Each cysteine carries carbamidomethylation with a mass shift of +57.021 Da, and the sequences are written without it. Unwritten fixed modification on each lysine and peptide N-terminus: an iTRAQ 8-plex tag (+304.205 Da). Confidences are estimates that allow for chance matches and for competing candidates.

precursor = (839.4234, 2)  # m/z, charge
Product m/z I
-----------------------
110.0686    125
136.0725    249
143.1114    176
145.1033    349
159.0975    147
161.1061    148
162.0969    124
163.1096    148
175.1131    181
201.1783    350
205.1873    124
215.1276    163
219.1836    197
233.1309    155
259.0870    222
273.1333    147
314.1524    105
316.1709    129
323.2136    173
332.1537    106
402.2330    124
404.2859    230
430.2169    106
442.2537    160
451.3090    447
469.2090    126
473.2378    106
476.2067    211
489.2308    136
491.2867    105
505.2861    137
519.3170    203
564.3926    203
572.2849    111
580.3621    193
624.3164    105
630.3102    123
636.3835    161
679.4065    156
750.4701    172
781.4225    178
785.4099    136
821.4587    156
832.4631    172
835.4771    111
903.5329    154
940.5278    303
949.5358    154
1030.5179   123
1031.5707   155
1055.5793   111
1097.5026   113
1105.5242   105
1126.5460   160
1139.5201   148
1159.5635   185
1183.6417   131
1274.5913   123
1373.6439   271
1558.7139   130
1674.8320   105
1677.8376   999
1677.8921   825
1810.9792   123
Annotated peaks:
| m/z | ion |
|---|---|
| 476.2067 | y4 |
| 1030.5179 | y10 |
| 1159.5635 | y11 |
| 1274.5913 | y12 |
| 404.2859 | b1 |
| 519.3170 | b2 |
| 832.4631 | b5 |
Top candidate: VDEALAALDEGDR [0.90]
Modified residues: only the fixed ones | Chemical formula: C63[13C]7H116N19[15N]O27 | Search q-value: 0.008 | Neutral mass: 1676.832 Da | Order taken from the database: A4-L5, A6-D9, E10-R13

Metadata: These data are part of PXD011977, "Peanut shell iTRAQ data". Organism: Arachis hypogaea. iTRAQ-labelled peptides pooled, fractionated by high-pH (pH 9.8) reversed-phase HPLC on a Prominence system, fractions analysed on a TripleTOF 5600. Sample details: run type: fraction series; material: shell; extract: high-pH reversed-phase peptide fraction; itraq channels: mixed treatment conditions. Protease for the digest: trypsin. Recorded on TripleTOF 5600.